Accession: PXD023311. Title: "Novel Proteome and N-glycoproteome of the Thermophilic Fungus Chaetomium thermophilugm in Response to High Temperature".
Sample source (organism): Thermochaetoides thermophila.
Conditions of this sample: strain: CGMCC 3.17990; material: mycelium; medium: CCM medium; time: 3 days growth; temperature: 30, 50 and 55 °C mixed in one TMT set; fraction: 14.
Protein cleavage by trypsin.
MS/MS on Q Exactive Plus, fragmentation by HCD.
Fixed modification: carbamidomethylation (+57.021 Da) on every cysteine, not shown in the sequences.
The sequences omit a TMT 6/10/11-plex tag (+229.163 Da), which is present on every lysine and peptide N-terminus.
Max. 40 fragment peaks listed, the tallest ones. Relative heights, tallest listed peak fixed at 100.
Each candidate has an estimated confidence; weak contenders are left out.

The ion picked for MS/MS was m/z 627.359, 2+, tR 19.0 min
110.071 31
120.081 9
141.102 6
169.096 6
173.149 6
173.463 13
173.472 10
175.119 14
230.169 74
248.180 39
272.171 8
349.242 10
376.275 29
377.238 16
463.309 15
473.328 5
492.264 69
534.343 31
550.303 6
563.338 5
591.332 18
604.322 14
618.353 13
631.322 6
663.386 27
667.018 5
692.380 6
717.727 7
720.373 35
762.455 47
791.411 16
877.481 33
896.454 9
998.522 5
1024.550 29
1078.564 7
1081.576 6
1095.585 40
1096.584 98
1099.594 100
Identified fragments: 120.08 -> immonium F, 230.17 -> whole tag, 349.24 -> a1, 376.28 -> y1, 377.24 -> b1, 463.31 -> y2, 492.26 -> b2, 534.34 -> y3, 563.34 -> a3, 591.33 -> b3, 618.35 -> p-H2O++, 663.39 -> y4, 692.38 -> a4, 720.37 -> b4, 762.46 -> y5, 791.41 -> b5, 877.48 -> y6
Rank 1: FDVEASK
P(correct): 0.99
PTMs: only the fixed ones | Monoisotopic mass: 1252.7069 Da | Explained intensity: 49% | Bond coverage: 6 of 6 | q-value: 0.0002 | Protein: CRAL-TRIO domain-containing protein (CTHT_0016350, G0S286) | Precursor neutral mass: 1252.703 Da | Order not fixed by the main ion series: none